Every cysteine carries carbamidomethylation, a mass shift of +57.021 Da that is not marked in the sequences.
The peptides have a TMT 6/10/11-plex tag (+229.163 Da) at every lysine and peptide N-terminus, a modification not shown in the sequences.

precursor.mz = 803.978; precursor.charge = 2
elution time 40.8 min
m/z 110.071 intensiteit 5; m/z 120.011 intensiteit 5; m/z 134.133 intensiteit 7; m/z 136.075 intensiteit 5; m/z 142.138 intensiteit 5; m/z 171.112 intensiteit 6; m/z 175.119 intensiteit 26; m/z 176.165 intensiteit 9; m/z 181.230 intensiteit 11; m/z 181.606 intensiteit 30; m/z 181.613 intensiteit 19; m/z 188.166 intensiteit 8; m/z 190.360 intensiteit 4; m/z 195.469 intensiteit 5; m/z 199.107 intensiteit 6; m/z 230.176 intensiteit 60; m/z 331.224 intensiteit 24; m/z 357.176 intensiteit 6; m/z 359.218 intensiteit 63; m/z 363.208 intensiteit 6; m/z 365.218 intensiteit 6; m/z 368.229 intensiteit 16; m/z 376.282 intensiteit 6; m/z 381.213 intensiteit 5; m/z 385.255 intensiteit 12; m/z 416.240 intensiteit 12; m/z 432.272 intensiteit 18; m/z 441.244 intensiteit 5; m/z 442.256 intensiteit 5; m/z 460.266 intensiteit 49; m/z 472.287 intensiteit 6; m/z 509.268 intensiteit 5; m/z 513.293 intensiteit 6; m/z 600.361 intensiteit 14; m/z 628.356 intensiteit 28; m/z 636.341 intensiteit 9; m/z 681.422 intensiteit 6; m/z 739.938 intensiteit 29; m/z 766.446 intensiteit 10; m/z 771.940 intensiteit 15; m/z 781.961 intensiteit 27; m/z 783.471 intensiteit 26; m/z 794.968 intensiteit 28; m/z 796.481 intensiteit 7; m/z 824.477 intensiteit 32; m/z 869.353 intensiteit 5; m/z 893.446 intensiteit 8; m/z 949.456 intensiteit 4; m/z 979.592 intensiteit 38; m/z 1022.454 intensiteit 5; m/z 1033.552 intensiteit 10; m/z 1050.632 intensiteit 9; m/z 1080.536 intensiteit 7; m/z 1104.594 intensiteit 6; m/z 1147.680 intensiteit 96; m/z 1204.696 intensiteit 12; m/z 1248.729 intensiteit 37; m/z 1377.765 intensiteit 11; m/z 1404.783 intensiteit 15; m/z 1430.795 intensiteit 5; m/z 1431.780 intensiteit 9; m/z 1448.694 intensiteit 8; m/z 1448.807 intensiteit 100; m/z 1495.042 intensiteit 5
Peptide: ETPAPVPTLSPLR 0.99
Calculated mass: 1605.9293 Da
Bond coverage: 8 of 12
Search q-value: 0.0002
Protein match: Protein YhjJ (yhjJ, P37648)
Taxon: Escherichia coli
Order not shown by the fragments: P5-V6, P7-L9, P11-L12
Peak assignments: 1147.68 is y11 | 979.59 is y9 | 1248.73 is y12 | 824.48 is b6 | 628.36 is b4 | 794.97 is precursor-H2O²⁺ | 783.47 is y7 | 175.12 is y1 | 368.23 is y3-NH3 | 385.26 is y3 | 766.45 is y7-NH3 | 1050.63 is y10 | 796.48 is a6 | 171.11 is internal-TP-CO | 365.22 is internal-PAPV | 472.29 is y4 | 199.11 is internal-TP

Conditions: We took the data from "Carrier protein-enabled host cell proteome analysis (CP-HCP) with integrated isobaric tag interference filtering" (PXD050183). Taxon: Escherichia coli. The sample: strain: DH5-alpha; material: cell lysate digest; medium: LB broth. The digestion used trypsin. Fragmentation: HCD; instrument: Orbitrap Fusion.